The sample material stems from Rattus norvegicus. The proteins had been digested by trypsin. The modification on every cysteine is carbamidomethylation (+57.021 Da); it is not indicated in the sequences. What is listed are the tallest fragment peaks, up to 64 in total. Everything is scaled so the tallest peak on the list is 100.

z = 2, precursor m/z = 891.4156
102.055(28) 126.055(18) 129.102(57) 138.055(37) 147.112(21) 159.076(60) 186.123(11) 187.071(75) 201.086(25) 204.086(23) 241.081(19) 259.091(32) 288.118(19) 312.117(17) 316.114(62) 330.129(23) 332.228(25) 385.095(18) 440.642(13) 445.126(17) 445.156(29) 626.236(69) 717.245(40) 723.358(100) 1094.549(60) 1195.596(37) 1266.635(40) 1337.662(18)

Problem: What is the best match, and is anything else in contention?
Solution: DAEEAATGECTTTLGKK - 99%

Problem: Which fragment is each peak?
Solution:
ion	m/z
b2	187.07
b3	316.11
a2	159.08
y10	1094.55
y1-H2O	129.10
y12	1266.64
y11	1195.60
int. EE	259.09
b4	445.16
immonium E	102.06
int. AE	201.09
y3	332.23
int. AEE	330.13
y1	147.11
a3	288.12
int. EE-H2O	241.08
y13	1337.66
int. AEE-H2O	312.12
int. GK	186.12